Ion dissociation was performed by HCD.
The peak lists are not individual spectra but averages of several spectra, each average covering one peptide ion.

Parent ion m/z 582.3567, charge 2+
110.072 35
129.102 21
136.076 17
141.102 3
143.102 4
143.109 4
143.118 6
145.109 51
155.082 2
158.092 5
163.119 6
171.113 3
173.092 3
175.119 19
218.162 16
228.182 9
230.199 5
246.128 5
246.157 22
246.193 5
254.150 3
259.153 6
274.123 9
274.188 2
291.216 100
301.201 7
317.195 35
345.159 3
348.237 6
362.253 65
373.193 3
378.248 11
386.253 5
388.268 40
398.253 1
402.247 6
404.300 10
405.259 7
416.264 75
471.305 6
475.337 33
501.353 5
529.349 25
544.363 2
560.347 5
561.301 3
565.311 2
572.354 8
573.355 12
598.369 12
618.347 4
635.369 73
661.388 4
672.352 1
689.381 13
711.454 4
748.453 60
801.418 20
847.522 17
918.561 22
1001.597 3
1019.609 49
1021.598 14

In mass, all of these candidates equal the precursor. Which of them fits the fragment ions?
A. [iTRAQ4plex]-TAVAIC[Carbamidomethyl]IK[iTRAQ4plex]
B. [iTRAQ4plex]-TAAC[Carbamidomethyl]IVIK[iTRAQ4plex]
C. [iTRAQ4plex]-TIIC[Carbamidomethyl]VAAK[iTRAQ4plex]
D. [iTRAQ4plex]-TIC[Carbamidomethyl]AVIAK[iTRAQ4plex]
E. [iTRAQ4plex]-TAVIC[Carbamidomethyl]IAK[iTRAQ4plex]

E. A count of matched b and y ions gives 8 for A, 6 for B, 4 for C, 6 for D and 12 for E.

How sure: 99%
Peak labels:
* 143.118 = int(AV-CO)
* 145.109 = whole tag
* 171.113 = int(AV)
* 218.162 = a1
* 246.128 = int(IC[Carbamidomethyl]-CO)
* 246.157 = b1
* 274.123 = int(IC[Carbamidomethyl])
* 274.188 = y1-NH3
* 291.216 = y1
* 317.195 = b2
* 345.159 = int(C[Carbamidomethyl]IA)
* 362.253 = y2
* 373.193 = int(VIC[Carbamidomethyl])
* 388.268 = a3
* 398.253 = b3-H2O
* 416.264 = b3
* 475.337 = y3
* 501.353 = a4
* 529.349 = b4
* 573.355 = precursor-H2O++
* 618.347 = y4-NH3
* 635.369 = y4
* 661.388 = a5
* 689.381 = b5
* 748.453 = y5
* 847.522 = y6
* 918.561 = y7